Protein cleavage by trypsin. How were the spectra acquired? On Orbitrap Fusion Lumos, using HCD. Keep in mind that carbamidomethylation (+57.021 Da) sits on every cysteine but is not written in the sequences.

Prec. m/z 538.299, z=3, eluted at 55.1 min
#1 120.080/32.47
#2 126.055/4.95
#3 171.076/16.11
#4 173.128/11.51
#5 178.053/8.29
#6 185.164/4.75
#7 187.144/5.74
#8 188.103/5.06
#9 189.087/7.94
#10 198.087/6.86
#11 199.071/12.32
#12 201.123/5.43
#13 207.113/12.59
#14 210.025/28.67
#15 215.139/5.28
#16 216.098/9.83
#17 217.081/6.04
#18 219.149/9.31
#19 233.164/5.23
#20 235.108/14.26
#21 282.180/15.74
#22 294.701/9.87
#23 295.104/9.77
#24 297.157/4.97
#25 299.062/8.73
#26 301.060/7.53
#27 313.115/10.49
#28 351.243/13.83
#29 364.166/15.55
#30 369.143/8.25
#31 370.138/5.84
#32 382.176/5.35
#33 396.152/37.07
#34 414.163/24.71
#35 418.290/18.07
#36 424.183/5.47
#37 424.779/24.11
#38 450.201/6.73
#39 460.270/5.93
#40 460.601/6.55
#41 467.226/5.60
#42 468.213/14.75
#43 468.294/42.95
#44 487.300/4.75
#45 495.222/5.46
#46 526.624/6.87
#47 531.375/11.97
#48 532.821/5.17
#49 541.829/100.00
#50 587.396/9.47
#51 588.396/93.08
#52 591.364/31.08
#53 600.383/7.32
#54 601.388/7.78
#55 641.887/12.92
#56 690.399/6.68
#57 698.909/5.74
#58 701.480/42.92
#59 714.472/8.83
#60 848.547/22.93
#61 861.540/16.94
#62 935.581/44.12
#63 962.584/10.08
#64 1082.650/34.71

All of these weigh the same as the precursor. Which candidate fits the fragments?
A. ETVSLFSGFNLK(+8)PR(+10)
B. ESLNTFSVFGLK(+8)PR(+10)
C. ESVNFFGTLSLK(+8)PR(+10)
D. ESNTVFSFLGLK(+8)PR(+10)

(D)
Series b and y, matched ions: 3 for A, 7 for B, 5 for C and 17 for D.

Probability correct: 99%
Peak identities: 120.080 = imm F | 173.128 = int(TV-28) | 188.103 = int(NT-28) | 189.087 = a2 | 198.087 = int(NT-18) | 199.071 = b2-18 | 201.123 = int(TV) | 207.113 = int(FS-28) | 216.098 = int(NT) | 217.081 = b2 | 235.108 = int(FS) | 282.180 = y2 | 294.701 = y5^2 | 313.115 = b3-18 | 351.243 = y6^2 | 364.166 = int(FSF-18) | 382.176 = int(FSF) | 414.163 = b4-18 | 418.290 = y3 | 424.779 = y7^2 | 468.294 = y8^2 | 531.375 = y4 | 532.821 = y9-18^2 | 541.829 = y9^2 | 588.396 = y5 | 591.364 = y10^2 | 641.887 = y11^2 | 690.399 = y12-17^2 | 698.909 = y12^2 | 701.480 = y6 | 848.547 = y7 | 935.581 = y8 | 1082.650 = y9